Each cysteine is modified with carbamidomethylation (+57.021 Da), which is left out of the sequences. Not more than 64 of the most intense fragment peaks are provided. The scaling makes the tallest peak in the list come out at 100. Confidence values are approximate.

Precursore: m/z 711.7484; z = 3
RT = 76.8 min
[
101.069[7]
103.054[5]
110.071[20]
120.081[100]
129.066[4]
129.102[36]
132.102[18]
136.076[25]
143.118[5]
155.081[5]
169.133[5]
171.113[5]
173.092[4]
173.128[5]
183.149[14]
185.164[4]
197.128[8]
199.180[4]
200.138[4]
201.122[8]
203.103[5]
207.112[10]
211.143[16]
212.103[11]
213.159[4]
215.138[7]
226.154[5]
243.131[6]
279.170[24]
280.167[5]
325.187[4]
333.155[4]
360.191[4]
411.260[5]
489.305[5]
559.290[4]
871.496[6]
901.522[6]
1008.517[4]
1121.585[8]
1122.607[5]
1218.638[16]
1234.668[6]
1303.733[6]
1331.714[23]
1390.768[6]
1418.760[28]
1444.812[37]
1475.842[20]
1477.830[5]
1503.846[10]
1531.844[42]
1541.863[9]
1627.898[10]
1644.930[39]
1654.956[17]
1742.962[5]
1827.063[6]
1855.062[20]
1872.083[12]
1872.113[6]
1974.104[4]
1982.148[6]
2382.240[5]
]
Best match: LSPILGKDNTIEHLLPLFL
Confidence in the match: highly likely
Mods: none
Molecular formula: C101H165N23O27
Theoretical neutral mass: 2132.2245 Da
Precursor error: -0.5 ppm
Intensity explained: 54%
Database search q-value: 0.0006
Protein: Serine/threonine-protein phosphatase 2A 65 kDa regulatory subunit A alpha isoform (Ppp2r1a, Q76MZ3)
Taxon: Mus musculus
Measured neutral mass: 2132.223 Da
Residues the ladder does not order: L1-S2, P3-I4, L5-H13
Marked peaks: 120.08 = Imm-F | 1531.84 = b14 | 1644.93 = b15 | 1418.76 = b13 | 279.17 = y2 | 1855.06 = b17 | 110.07 = Imm-H | 132.10 = y1 | 211.14 = int(PI) | 183.15 = int(PI-CO) | 1503.85 = a14 | 1627.90 = b15-NH3 | 201.12 = b2 | 197.13 = int(TI-H2O) | 215.14 = int(TI) | 1827.06 = a17 | 871.50 = b16++ | 243.13 = int(IE) | 1390.77 = a13 | 173.13 = a2 | 411.26 = b4 | 143.12 = int(LG-CO) | 489.31 = y4 | 171.11 = int(LG) | 280.17 = b3-H2O

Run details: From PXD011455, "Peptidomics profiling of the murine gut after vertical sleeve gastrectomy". The specimen is from Mus musculus. Sample details: extract: 80% acetonitrile supernatant, HLB solid phase extraction, reduced and alkylated peptides. No digest: the peptides were measured without adding a protease. Spectra were acquired on Q Exactive.